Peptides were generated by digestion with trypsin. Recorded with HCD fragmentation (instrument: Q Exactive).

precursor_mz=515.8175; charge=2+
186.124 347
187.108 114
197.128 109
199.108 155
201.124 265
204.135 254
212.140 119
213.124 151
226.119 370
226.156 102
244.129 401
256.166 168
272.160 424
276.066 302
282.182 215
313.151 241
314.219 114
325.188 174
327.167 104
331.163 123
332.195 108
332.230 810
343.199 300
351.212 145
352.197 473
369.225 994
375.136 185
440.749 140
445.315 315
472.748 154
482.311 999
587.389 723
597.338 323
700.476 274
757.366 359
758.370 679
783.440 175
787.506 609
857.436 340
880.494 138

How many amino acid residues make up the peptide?
Number of residues: 11.

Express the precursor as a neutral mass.
1029.620 Da, found by subtracting 1.00728 from the m/z and multiplying the difference by 2.

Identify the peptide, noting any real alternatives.
TSAAIAALKGK [98%]

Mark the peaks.
y2-18 = 186.12 | y2-17 = 187.11 | y2 = 204.14 | internal-AAI = 256.17 | b4-18 = 313.15 | y3-18 = 314.22 | b4 = 331.16 | y3 = 332.23 | internal-SAAI = 343.20 | y4 = 445.32 | y6 = 587.39 | y7 = 700.48
Looks chimeric with: TAVC(cam)DIPPR, 2+, precursor 514.77. Ions: b3 = 272.16 | y3 = 369.23 | y4 = 482.31 | y5 = 597.34 | y6 = 757.37